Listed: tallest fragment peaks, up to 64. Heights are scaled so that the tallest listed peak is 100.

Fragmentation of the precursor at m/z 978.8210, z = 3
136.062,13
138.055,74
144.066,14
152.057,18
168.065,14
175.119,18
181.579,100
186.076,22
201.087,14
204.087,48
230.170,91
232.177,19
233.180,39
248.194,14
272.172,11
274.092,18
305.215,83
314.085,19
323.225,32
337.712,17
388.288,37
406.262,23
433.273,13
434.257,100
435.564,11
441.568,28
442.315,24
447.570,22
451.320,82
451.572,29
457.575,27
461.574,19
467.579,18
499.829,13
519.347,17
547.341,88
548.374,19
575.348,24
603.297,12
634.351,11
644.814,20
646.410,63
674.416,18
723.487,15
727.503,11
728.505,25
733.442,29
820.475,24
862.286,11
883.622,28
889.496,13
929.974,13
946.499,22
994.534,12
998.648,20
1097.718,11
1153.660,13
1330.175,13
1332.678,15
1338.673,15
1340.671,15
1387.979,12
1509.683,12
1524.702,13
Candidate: [+304.2071]-EIVSGWLEMLMVY[+79.9663]PRT[+79.9663]NK[+304.2071] - tentative, 60% or [+304.2071]-EIVS[+79.9663]GWLEMLMVY[+79.9663]PRTNK[+304.2071] - doubtful, 20% or [+304.2071]-EIVS[+79.9663]GWLEMLMVYPRT[+79.9663]NK[+304.2071] - doubtful, 5%
Same sequence; the site is what is uncertain.
Protein match: Myosin phosphatase Rho-interacting protein (MPRIP, Q6WCQ1) | Location: 136-153
Peak annotations, assuming the first:
b1: 434.257
b2: 547.341
tag ion: 305.215
y1: 451.320
b3: 646.410
b4: 733.442
a1: 406.262
a2: 519.347

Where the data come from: The sample originates from Homo sapiens. Conditions of this sample: material: cortical organoids. For digestion, trypsin was used. Acquired on Orbitrap Fusion Lumos with HCD.